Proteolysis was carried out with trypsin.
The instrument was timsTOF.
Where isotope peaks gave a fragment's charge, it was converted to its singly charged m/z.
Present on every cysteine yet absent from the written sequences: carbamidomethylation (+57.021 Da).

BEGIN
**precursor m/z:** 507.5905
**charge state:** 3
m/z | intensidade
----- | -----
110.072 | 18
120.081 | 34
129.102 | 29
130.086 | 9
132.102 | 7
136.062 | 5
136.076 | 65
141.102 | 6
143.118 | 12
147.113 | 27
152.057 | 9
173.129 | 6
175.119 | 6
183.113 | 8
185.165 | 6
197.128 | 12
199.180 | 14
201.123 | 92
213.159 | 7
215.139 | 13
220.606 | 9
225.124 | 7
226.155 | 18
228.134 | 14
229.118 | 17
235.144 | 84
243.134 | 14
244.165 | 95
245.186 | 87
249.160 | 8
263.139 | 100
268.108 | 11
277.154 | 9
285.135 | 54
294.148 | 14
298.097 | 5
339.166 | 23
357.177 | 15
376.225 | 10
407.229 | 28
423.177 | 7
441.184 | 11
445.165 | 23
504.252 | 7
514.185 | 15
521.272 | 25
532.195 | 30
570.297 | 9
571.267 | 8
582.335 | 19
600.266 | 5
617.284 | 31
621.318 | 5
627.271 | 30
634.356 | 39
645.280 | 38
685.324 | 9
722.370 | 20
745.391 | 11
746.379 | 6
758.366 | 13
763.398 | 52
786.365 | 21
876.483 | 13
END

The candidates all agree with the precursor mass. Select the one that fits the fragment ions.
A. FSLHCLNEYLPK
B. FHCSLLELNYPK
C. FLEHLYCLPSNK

It's B: FHCSLLELNYPK. For the b and y ions, the match counts are 6 for A, 12 for B and 1 for C.

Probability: 0.99
Explained peaks:
147.113: y1
244.165: y2
407.229: y3
521.272: y4
634.356: y5
763.398: y6
876.483: y7
285.135: b2
445.165: b3
532.195: b4
645.280: b5
758.366: b6
129.102: y1-H2O
130.086: y1-NH3
226.155: y2-H2O
745.391: y6-H2O
746.379: y6-NH3
514.185: b4-H2O
627.271: b5-H2O
617.284: a5
173.129: internal SL-CO
183.113: internal SL-H2O
201.123: internal SL
215.139: internal LE-CO
225.124: internal LE-H2O
228.134: internal LN
243.134: internal LE
298.097: internal HC
339.166: internal ELN-H2O
357.177: internal ELN
110.072: immonium H
120.081: immonium F
136.076: immonium Y